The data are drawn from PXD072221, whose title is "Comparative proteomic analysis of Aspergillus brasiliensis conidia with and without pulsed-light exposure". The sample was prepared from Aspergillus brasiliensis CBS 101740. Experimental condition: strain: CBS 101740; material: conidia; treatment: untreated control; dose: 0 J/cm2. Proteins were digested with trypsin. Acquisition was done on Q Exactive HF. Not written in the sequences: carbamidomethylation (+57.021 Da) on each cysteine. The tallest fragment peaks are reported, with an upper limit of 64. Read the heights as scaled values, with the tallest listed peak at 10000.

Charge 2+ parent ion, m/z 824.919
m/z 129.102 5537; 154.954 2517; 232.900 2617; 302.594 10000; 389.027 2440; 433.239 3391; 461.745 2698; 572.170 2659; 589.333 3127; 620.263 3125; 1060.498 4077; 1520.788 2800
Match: KLEAFANANQETQGK
Certainty: about even, 60%
Next best: nothing close
What each peak is:
| m/z | ion |
|---|---|
| 129.10 | y1-H2O+ |
| 433.24 | y4+ |
| 589.33 | b5+ |
| 1060.50 | y10+ |